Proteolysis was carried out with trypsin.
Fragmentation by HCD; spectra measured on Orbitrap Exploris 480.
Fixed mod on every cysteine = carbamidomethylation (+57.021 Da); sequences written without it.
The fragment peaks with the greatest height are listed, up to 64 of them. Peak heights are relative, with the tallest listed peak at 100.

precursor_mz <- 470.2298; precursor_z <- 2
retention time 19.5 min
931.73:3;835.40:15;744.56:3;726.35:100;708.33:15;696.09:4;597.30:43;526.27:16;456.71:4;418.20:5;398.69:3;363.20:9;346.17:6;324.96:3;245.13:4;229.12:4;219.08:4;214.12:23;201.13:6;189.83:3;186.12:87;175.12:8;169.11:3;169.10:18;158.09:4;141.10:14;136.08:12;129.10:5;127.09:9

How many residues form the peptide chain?
Residue count: 8.

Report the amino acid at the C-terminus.
Arginine, written R.

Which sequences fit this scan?
NVEAYTSR - 99%

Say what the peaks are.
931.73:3 n/a;835.40:15 n/a;744.56:3 n/a;726.35:100 y6+;708.33:15 y6-H2O+;696.09:4 n/a;597.30:43 y5+;526.27:16 y4+;456.71:4 n/a;418.20:5 n/a;398.69:3 n/a;363.20:9 y3+;346.17:6 y3-NH3+;324.96:3 n/a;245.13:4 y2-NH3+;229.12:4 int. VE;219.08:4 n/a;214.12:23 b2+;201.13:6 int. VE-CO;189.83:3 n/a;186.12:87 a2+;175.12:8 y1+;169.11:3 n/a;169.10:18 n/a;158.09:4 y1-NH3+;141.10:14 n/a;136.08:12 immonium Y;129.10:5 n/a;127.09:9 n/a

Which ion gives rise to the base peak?
Ion y6+ is the peak at m/z 726.35: the last 6 residues (EAYTSR), charge 1+.

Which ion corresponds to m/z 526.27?
The ion y4+ accounts for m/z 526.27: the last 4 residues (YTSR), charge 1+.